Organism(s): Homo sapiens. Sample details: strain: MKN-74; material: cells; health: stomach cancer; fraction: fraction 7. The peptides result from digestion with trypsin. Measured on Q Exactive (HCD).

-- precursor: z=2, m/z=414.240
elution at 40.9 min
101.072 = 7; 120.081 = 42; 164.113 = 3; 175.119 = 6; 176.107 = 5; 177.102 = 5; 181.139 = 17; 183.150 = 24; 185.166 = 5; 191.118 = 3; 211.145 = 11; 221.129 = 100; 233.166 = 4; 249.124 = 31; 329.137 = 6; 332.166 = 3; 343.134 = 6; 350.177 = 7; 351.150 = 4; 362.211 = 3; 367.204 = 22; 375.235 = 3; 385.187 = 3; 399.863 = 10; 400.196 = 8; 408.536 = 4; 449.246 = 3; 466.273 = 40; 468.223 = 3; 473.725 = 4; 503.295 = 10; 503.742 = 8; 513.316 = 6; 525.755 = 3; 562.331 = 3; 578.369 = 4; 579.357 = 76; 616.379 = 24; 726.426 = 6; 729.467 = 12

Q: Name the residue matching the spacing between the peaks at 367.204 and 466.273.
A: The gap equals 99.069 and corresponds to valine (V), which has a residue mass of 99.068.

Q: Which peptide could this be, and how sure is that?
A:
1. TFLVGER(+6), probability 99%

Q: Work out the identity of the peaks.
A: 120.081 (Imm-F), 164.113 (y1-NH3), 181.139 (y1), 221.129 (a2), 249.124 (b2), 350.177 (y3-NH3), 362.211 (b3), 367.204 (y3), 449.246 (y4-NH3), 466.273 (y4), 562.331 (y5-NH3), 579.357 (y5), 726.426 (y6)